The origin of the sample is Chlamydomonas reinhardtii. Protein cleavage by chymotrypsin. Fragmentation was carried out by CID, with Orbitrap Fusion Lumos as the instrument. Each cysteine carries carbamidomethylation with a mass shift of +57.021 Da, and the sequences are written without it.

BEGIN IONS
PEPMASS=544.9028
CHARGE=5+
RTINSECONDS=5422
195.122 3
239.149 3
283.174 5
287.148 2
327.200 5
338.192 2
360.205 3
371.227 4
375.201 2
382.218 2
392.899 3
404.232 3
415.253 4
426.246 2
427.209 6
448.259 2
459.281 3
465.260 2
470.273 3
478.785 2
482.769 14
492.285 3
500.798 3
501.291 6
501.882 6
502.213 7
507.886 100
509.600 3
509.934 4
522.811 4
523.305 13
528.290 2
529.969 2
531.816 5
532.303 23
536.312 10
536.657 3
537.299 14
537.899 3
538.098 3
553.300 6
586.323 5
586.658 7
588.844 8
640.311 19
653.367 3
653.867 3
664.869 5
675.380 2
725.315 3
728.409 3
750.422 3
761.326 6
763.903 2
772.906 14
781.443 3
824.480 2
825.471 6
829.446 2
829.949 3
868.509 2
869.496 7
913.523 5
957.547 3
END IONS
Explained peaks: 482.769 y8 2+; 532.303 y9 2+; 588.844 y10 2+; 392.899 y10 3+; 653.367 y11 2+; 664.869 b11 2+; 772.906 b13 2+; 829.446 b14 2+; 553.300 b14 3+; 586.323 b15 3+; 763.903 b13-H2O 2+; 586.658 b15 3+ 13C; 653.867 y11 2+ 13C; 829.949 b14 2+ 13C
Possible peptides:
  ARYPELRELSLSEIVSQIGTRRF (confidence 0.60)